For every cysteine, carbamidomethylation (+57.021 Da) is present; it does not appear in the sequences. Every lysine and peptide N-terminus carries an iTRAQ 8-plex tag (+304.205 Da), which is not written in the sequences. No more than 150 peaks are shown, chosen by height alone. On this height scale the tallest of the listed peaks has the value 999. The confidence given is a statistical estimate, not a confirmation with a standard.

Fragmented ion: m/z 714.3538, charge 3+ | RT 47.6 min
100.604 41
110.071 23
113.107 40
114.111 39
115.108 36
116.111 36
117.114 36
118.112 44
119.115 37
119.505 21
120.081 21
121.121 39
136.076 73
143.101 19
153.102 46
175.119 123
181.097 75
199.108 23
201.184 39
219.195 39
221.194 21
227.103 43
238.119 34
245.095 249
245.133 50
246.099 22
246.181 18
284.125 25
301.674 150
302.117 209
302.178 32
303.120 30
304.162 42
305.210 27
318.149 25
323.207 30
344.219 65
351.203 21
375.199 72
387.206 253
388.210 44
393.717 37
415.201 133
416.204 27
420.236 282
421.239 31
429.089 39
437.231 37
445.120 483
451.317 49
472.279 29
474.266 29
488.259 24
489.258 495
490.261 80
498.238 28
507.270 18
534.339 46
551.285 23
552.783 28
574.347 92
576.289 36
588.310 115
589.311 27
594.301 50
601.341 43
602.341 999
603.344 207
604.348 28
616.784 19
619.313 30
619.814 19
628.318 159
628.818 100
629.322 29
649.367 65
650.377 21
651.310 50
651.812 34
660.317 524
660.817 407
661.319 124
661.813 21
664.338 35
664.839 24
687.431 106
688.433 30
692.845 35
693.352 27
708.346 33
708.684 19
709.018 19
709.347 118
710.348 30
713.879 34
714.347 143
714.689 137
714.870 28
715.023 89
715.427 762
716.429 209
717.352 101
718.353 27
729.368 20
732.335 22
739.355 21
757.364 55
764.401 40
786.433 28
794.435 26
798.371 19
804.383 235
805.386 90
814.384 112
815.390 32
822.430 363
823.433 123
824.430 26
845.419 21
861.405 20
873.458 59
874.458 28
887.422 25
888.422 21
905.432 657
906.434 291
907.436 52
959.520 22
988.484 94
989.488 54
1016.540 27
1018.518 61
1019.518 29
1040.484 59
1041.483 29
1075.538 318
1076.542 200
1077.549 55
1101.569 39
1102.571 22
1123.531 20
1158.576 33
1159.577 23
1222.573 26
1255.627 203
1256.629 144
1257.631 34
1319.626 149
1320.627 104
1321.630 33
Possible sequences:
1) DSSYGPEIDSHDFVLR (prob. 99%)
Mods: only the fixed ones | Formula: C87[13C]7H141N24[15N]O32 | Calculated mass: 2140.0380 Da | Error: +0.7 ppm | Order not fixed by the main ion series: P6-E7, F13-L15
Matched peaks: b2-H2O (489.258); b1 (420.236); precursor 3+ (714.347); precursor 3+ isotope (714.689); y1 (175.119); b5 (814.384); y8 (988.484); precursor 3+ 2nd isotope (715.023); b2-H2O isotope (490.261); Imm-Y (136.076); y5 (649.367); y7 (873.458); b7 (1040.484); b4 (757.364); y8 isotope (989.488); b3 (594.301); y4 (534.339); tag reporter (118.112); tag reporter (113.107); tag reporter (121.121); tag reporter (114.111); y9 (1101.569); tag reporter (119.115); y7 2+ (437.231); y6 2+ (393.717); tag reporter (115.108); tag reporter (116.111); tag reporter (117.114); b3-H2O (576.289); y12 2+ (692.845); y11 2+ (664.338); precursor-H2O 3+ (708.346); b5 isotope (815.390); b1 isotope (421.239); b7 isotope (1041.483); y6 (786.433); y7 isotope (874.458); intact tag (305.210); y12 2+ isotope (693.352); int. GPE (284.125); int. YGP (318.149); y11 2+ isotope (664.839); y9 2+ (551.285); Imm-H (110.071); y9 isotope (1102.571); b4-H2O (739.355); y5 isotope (650.377); a4 (729.368); y15 2+ (861.405); precursor-H2O 3+ isotope (708.684); precursor-H2O 3+ 2nd isotope (709.018); b2 (507.270)

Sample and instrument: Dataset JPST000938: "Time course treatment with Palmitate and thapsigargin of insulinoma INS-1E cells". The biological source of the sample is Rattus rattus. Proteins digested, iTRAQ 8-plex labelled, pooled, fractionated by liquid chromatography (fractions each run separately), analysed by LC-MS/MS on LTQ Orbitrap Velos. Recorded for this sample: material: INS-1E insulinoma cells; strain: INS-1E. Protein cleavage by trypsin. Spectra were acquired by HCD fragmentation; the instrument was LTQ Orbitrap Velos.